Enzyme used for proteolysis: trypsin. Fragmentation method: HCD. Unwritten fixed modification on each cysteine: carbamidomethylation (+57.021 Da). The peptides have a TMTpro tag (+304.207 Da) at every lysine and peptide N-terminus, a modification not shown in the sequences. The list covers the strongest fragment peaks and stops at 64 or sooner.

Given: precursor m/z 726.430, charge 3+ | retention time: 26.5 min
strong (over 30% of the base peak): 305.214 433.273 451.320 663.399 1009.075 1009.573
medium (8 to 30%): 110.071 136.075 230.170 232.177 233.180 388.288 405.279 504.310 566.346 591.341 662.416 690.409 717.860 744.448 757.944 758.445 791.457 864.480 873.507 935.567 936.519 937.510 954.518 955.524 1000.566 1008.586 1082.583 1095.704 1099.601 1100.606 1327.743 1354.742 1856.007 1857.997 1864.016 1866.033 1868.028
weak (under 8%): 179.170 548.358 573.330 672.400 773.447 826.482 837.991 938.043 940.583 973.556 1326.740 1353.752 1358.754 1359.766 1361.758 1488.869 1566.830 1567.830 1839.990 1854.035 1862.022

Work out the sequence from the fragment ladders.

Taking the precursor at m/z 726.430 with its charge of 3+, we get a neutral mass of 2176.268 Da.

y series, C-terminal residue first, counted from water plus a proton (19.018):
y1 451.320: +432.302 = K(+304.21)
y2 566.346: +115.026 = D
y3 663.399: +97.053 = P
y4 1095.704: +432.305 = K(+304.21)
Whole peptide (MH+) minus the last y ion: 1081.57 = residues not identified by this step

b ions: N-terminus first, starting mass one proton (1.007):
b1 433.273: +432.266 = Q with the terminal +304.21
b2 504.310: +71.037 = A
b3 591.341: +87.031 = S
b4 690.409: +99.068 = V
b5 791.457: +101.048 = T
b6 954.518: +163.061 = Y
b7 1082.583: +128.065 = Q

Record: peptide QASVTYQKPDK, matched; mass 2176.267 Da, calculated.

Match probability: 0.99
Annotated peaks: y1 (451.320) | y2 (566.346) | y3 (663.399) | y4 (1095.704) | y4 2+ (548.358) | b1 (433.273) | b2 (504.310) | b3 (591.341) | b4 (690.409) | b5 (791.457) | b6 (954.518) | b7 (1082.583) | b8 2+ (757.944) | b3-H2O (573.330) | b4-H2O (672.400) | b5-H2O (773.447) | b6-H2O (936.519) | a1 (405.279) | a4 (662.416) | immonium Y (136.075) | tag ion (305.214) | b6 13C (955.524)